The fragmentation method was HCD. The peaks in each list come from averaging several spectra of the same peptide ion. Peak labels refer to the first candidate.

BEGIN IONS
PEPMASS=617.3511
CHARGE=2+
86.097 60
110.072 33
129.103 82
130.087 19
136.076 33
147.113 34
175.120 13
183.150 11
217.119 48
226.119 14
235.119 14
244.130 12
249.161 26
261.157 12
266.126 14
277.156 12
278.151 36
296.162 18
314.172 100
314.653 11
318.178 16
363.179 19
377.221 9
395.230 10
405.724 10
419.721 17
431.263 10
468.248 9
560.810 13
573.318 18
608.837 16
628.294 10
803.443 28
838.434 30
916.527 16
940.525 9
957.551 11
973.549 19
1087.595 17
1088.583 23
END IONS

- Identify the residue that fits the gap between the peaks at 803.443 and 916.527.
  Observed difference: 113.084. Matching residue: leucine or isoleucine (L/I). Residue mass: 113.084.

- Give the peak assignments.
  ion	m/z
y1 +K	147.11
y2 +N	261.16
y3 +G	318.18
y4 +L	431.26
y8	957.55
y9++ +Y	560.81
b2 +IY	277.16
b6	803.44
b7 +L	916.53
b8 +G	973.55
b9 +N	1087.60
y1-H2O	129.10
y1-NH3	130.09
y2-NH3	244.13
y8-NH3	940.53
a2	249.16
precursor-NH3++	608.84
imm L/I	86.10
imm Y	136.08

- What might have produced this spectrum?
  IYLRQELGNK (0.99)

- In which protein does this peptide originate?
  DNA primase (dnaG, P0ABS5), residues 409 to 418.

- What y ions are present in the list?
  y1, y2, y3, y4, y8 and y9.

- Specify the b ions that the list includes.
  b2, b6, b7, b8 and b9.